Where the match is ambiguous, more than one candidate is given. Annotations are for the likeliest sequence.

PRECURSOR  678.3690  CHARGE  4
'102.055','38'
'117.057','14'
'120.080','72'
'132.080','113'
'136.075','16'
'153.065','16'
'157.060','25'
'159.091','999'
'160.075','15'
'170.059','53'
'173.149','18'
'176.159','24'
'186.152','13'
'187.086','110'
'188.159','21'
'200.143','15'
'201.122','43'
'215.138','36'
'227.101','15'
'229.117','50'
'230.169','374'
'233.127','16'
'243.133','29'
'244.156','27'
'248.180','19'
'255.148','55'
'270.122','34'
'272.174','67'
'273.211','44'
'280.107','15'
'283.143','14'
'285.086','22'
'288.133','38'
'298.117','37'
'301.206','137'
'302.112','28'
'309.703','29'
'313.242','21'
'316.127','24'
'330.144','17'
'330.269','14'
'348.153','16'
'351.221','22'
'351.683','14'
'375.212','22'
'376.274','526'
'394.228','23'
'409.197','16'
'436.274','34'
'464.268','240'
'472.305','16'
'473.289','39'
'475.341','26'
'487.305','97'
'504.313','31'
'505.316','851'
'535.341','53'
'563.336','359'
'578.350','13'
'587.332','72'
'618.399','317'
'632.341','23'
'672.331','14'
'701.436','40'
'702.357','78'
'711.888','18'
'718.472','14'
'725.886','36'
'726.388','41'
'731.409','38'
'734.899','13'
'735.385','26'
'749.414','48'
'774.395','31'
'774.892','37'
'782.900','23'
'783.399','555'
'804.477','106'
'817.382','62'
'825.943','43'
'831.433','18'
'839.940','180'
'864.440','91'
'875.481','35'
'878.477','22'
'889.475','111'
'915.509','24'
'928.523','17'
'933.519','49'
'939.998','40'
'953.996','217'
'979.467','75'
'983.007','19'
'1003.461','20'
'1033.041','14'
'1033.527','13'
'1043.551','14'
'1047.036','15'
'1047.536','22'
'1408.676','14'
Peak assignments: y1 +K[TMT6plex] (376.274), y2 +E (505.316), y3 +L (618.399), y3++ (309.703), y4 +W (804.477), y5 +E (933.519), b1 +[TMT6plex]-A (301.206), b2 +Y (464.268), b3 +V (563.336), b4 +W (749.414), b5 +D (864.440), b6 +N[Deamidated] (979.467), b8++ +NK[TMT6plex] (725.886), b9++ +D (783.399), b10++ +L (839.940), b11++ +V (889.475), b12++ +E (953.996), b13++ +W (1047.036), y2-H2O (487.305), y2-H2O++ (244.156), y4-NH3++ (394.228), y5-H2O (915.509), b4-H2O (731.409), b9-H2O++ (774.395), b9-NH3++ (774.892), b10-NH3++ (831.433), a1 (273.211), a2 (436.274), a3 (535.341), internal DL-CO (201.122), internal LE-CO (215.138), internal DL (229.117), internal LE (243.133), internal EW-CO (288.133), internal EW-H2O (298.117), internal WD (302.112), internal EW (316.127), internal NK[TMT6plex] (472.305), internal K[TMT6plex]D (473.289), internal N[Deamidated]NK[TMT6plex] (587.332), internal DN[Deamidated]NK[TMT6plex] (702.357), imm(E) (102.055), imm(Y) (136.075), imm(W) (159.091), intact tag (230.169), b8++ M+1 (726.388), b13++ M+1 (1047.536)
Candidate: [TMT6plex]-AYVWDN[Deamidated]NK[TMT6plex]DLVEWLEK[TMT6plex]
Certainty: 0.95
Modified residues: a TMT 6/10/11-plex tag on the N-terminus, deamidation on N6, a TMT 6/10/11-plex tag on K8 and a TMT 6/10/11-plex tag on K16 | Calculated mass: 2709.4623 Da | Mass error: -5.7 ppm | Explained intensity: 81% | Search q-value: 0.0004 | Protein's organism: Mus musculus | Neutral mass: 2709.447 Da

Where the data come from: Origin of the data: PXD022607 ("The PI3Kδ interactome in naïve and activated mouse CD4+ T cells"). The sample analysed here came from Mus musculus. Protease used: trypsin. Fragmentation: HCD; instrument: Q Exactive Plus.